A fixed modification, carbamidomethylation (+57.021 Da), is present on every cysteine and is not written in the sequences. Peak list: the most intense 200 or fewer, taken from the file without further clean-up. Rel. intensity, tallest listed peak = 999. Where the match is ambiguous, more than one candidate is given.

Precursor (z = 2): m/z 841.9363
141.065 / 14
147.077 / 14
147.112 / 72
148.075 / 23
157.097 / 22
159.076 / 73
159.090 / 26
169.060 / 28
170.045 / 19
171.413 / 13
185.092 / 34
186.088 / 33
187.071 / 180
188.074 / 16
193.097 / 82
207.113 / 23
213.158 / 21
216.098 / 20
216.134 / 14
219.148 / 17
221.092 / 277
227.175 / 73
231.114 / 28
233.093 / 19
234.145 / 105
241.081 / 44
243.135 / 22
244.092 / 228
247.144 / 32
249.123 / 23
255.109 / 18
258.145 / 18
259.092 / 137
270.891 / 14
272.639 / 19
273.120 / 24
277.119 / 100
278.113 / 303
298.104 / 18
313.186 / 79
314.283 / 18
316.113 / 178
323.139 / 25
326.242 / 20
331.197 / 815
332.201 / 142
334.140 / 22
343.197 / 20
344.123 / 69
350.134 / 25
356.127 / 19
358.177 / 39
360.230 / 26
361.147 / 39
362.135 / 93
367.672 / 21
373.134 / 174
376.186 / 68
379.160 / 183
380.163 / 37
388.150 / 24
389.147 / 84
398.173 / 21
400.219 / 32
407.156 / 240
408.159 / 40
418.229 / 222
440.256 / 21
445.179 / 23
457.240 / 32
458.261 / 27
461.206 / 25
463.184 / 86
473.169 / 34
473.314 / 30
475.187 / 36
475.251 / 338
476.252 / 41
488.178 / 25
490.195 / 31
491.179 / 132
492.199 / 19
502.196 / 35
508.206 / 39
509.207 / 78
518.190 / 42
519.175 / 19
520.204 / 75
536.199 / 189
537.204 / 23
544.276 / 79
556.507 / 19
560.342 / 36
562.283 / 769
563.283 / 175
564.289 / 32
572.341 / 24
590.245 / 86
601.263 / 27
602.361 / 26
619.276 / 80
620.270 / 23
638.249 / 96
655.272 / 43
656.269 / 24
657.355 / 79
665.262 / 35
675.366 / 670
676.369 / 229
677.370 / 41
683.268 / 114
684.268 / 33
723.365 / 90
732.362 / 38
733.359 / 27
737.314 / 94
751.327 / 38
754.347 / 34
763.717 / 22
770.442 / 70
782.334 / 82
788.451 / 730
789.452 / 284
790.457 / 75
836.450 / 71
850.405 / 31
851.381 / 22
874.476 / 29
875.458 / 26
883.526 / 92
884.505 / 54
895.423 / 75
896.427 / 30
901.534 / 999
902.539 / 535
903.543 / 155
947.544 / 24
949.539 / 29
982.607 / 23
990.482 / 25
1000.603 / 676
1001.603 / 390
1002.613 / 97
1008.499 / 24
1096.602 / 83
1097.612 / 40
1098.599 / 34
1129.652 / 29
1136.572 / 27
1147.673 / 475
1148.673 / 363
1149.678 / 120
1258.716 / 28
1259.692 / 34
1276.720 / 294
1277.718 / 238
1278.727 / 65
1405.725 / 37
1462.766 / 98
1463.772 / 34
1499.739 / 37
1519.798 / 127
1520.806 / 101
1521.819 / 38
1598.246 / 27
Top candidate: YGGEEFVLLLSGSPSK - confident, 99%
Modifications: none
Molecular formula: C77H119N17O25
Monoisotopic mass: 1681.8563 Da
Mass error: +1.0 ppm
Intensity explained: 84%
Backbone bonds with an ion: 15 of 15
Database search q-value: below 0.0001
Measured neutral mass: 1681.858 Da
Order taken from the database: none
Assigned peaks: y1 at 147.112, SP-CO internal at 157.097, GE-CO internal at 159.076, GE-H2O internal at 169.060, SP internal at 185.092, GE internal at 187.071, GE internal 13C at 188.074, a2 at 193.097, VL internal at 213.158, y2-H2O at 216.134, FV-CO internal at 219.148, b2 at 221.092, LL internal at 227.175, y2 at 234.145, EE-H2O internal at 241.081, GGE internal at 244.092, FV internal at 247.144, EF-CO internal at 249.123, LSG internal at 258.145, EE internal at 259.092, EF internal at 277.119, b3 at 278.113, GEE-H2O internal at 298.104, y3-H2O at 313.186, GEE internal at 316.113, VLL internal at 326.242, y3 at 331.197, y3 13C at 332.201, EFV-H2O internal at 358.177, FVL internal at 360.230, GGEE internal at 373.134, EFV internal at 376.186, a4 at 379.160, a4 13C at 380.163, b4-H2O at 389.147, y4-H2O at 400.219, b4 at 407.156, b4 13C at 408.159, y4 at 418.229, y5-H2O at 457.240, GEEF internal at 463.184, FVLL internal at 473.314, y5 at 475.251, y5 13C at 476.252, a5 at 508.206, b5-H2O at 518.190, b5 at 536.199, b5 13C at 537.204, y6-H2O at 544.276, y6 at 562.283, y6 13C at 563.283, y6 13C2 at 564.289, a6 at 655.272, y7-H2O at 657.355, b6-H2O at 665.262, y7 at 675.366, y7 13C at 676.369, y7 13C2 at 677.370, b6 at 683.268, b6 13C at 684.268, y8-H2O at 770.442, b7 at 782.334, y8 at 788.451, y8 13C at 789.452, y8 13C2 at 790.457, y9-H2O at 883.526, y9-NH3 at 884.505, b8 at 895.423, b8 13C at 896.427, y9 at 901.534, y9 13C at 902.539, y9 13C2 at 903.543, y10 at 1000.603, y10 13C at 1001.603, y10 13C2 at 1002.613, b9 at 1008.499, y11-H2O at 1129.652, y11 at 1147.673, y11 13C at 1148.673, y11 13C2 at 1149.678, y12-NH3 at 1259.692, y12 at 1276.720, y12 13C at 1277.718, y12 13C2 at 1278.727, y14 at 1462.766, y14 13C at 1463.772, y15 at 1519.798, y15 13C at 1520.806, y15 13C2 at 1521.819
Likely interfering peptide: GQSFEDFWQTALQK/2 at m/z 842.90, with b2 at 186.088, b3 at 273.120, y5 at 560.342, y7 at 874.476, y9 at 1136.572

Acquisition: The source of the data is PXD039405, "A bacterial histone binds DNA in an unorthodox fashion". Sample conditions: organism: Bdellovibrio bacteriovorus; material: cells; extract: whole cell extract; method: Q Exactive, HCD, 120 min gradient. The sample was digested using trypsin. MS/MS fragmentation: HCD.